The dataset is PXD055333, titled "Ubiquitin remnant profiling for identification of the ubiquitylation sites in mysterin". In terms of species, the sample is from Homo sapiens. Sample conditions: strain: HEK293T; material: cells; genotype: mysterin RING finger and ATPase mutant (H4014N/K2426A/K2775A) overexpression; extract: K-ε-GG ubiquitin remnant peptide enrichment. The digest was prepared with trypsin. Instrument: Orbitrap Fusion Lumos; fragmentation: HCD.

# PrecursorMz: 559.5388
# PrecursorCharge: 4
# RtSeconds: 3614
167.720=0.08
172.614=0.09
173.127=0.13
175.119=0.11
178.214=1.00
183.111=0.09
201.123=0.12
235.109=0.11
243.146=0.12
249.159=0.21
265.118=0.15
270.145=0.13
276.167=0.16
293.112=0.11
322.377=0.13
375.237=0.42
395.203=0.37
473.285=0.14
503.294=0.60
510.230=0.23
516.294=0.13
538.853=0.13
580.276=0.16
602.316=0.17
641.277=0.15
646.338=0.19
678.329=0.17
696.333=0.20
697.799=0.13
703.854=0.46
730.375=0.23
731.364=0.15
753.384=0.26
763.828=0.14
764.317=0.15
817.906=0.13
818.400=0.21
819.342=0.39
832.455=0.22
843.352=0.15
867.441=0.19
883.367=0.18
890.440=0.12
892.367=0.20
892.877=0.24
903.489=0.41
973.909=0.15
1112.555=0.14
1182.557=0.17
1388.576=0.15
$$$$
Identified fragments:
175.119 → y1
243.146 → y4-H2O++
276.167 → y2
375.237 → y3
503.294 → y4
516.294 → y9++
646.338 → y11++
703.854 → y12++
730.375 → b6
753.384 → y13++
817.906 → y14++
832.455 → y7
867.441 → y15++
903.489 → y8
Peptide call: ASTK[GG]VEVDMEKAESLQVTR
Posterior probability: 0.99
Other contenders: nothing close
PTMs: a diglycine remnant of ubiquitin on K4
Mass error: +2.2 ppm
Explained intensity: 35%
Source protein: Vesicle-fusing ATPase (NSF, P46459)
Protein's organism: Homo sapiens
Precursor neutral mass: 2234.126 Da
Order taken from the database: A1-K4, M9-E10, E13-L15